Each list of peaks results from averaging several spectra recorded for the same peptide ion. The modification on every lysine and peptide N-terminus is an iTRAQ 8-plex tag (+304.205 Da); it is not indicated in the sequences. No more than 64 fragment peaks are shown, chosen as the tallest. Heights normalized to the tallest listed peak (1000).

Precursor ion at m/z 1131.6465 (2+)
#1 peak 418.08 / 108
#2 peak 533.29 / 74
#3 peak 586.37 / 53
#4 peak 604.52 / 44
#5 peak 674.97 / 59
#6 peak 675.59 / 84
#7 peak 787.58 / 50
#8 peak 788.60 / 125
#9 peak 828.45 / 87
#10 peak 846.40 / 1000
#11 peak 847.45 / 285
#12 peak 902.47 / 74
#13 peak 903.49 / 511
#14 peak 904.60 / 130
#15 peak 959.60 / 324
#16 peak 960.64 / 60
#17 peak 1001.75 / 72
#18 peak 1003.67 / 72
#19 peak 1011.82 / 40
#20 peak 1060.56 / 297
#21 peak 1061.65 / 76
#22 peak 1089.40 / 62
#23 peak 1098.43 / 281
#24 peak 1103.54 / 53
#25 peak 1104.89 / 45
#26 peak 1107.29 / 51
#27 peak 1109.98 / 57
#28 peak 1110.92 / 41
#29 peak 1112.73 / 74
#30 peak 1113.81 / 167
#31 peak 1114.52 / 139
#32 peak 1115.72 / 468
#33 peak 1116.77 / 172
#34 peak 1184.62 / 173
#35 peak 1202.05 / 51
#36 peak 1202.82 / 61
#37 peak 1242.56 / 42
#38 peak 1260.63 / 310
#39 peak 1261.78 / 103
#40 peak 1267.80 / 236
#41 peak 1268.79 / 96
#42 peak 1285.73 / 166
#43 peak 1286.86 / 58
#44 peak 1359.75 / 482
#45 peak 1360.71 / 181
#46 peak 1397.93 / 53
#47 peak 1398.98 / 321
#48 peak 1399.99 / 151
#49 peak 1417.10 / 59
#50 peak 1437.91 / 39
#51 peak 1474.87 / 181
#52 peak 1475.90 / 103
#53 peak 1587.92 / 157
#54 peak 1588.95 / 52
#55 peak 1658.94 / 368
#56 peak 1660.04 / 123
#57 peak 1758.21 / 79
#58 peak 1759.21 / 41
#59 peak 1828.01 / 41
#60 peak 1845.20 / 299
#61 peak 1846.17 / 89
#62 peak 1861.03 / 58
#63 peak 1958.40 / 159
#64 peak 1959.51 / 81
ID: LSVALDVLSTLPSETSLGR
Conf.: firm, 99%
Other contenders: none
Mods: only the fixed ones; Calculated mass: 2261.2785 Da; Protein match: Protein arginine N-methyltransferase 1.5 (PMRT15, Q8GWT4); Residues: 195-213
Ions assigned:
533.29 → y5
846.40 → y8 +PSE
959.60 → y9 +L
1060.56 → y10 +T
1260.63 → y12 +LS
1359.75 → y13 +V
1474.87 → y14 +D
1587.92 → y15 +L
1658.94 → y16 +A
1758.21 → y17 +V
1845.20 → y18 +S
418.08 → b1 +L
604.52 → b3 +SV
675.59 → b4 +A
788.60 → b5 +L
903.49 → b6 +D
1115.72 → b8 +VL
1202.82 → b9 +S
1417.10 → b11 +TL
828.45 → y8-H2O
1242.56 → y12-H2O
1828.01 → y18-NH3
586.37 → b3-H2O
1184.62 → b9-H2O
1285.73 → b10-H2O
1398.98 → b11-H2O
847.45 → y8 isotope
904.60 → b6 isotope
960.64 → y9 isotope
1061.65 → y10 isotope
1116.77 → b8 isotope
1261.78 → y12 isotope
1286.86 → b10-H2O isotope
1360.71 → y13 isotope
1399.99 → b11-H2O isotope
1475.90 → y14 isotope
1588.95 → y15 isotope
1660.04 → y16 isotope
1759.21 → y17 isotope
1846.17 → y18 isotope

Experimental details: In terms of species, the sample is from Arabidopsis thaliana. The experiment used CID for fragmentation. Fragments were measured at unit resolution, so match them within 0.5 m/z.